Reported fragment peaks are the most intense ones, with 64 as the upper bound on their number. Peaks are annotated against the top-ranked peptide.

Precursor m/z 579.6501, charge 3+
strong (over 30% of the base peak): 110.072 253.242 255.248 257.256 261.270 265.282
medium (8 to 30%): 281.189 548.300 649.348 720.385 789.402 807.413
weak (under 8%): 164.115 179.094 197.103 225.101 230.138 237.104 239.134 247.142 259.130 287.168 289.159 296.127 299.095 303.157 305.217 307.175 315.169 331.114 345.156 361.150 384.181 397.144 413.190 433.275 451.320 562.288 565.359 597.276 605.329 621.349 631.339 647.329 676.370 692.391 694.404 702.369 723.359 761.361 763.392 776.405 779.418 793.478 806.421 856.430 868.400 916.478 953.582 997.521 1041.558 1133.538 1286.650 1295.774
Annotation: 451.320 y1, 565.359 y2, 694.404 y3, 793.478 y4, 433.275 b1, 548.300 b2, 649.348 b3, 720.385 b4, 807.413 b5, 1286.650 b9, 631.339 b3-H2O, 702.369 b4-H2O, 789.402 b5-H2O, 621.349 a3, 692.391 a4, 779.418 a5, 110.072 imm(H), 305.217 tag ion
Suggested sequence: [TMTpro]-QDTASHVENK[TMTpro] (confident)
Modifications: a TMTpro tag on the N-terminus and a TMTpro tag on K10
Elemental formula: C61[13C]14H123N17[15N]4O25
Calculated monoisotopic mass: 1735.9350 Da
Error: -3.8 ppm
Matched intensity: 26%
Species: Cricetulus griseus

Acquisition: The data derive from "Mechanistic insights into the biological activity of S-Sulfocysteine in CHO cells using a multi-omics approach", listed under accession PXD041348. Organism: Cricetulus griseus. Experimental condition: run type: fraction series; strain: CHO-K1 GS; material: cells; extract: tryptic peptides, high pH reversed-phase fraction; fraction: fraction 2. Enzyme: trypsin. What were the spectra measured on? timsTOF Pro.